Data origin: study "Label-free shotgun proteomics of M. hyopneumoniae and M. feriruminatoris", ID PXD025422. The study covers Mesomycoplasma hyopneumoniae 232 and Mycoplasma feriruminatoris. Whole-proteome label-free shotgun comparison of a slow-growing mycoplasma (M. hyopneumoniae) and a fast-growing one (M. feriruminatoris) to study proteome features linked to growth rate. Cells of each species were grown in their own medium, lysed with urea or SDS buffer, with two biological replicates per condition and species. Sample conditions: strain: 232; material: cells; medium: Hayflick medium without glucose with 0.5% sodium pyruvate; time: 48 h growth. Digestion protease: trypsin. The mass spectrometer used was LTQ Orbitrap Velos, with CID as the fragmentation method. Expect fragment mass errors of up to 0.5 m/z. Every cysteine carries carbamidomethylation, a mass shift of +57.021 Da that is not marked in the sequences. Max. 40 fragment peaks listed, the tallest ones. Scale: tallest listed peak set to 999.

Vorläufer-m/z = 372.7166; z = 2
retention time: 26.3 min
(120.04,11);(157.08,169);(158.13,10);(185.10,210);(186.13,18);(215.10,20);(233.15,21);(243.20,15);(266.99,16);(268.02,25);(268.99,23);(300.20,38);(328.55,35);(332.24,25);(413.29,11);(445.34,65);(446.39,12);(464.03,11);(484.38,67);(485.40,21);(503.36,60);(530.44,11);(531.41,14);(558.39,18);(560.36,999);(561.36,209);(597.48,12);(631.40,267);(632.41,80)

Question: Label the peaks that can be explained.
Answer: 332.24 [y3+]; 445.34 [y4+]; 560.36 [y5+]; 631.40 [y6+]; 185.10 [b2+]; 300.20 [b3+]; 413.29 [b4+]; 157.08 [a2+]; 446.39 [y4+ iso1]; 561.36 [y5+ iso1]; 632.41 [y6+ iso1]

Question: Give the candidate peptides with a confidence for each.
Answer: {"LADINAK": "95%"}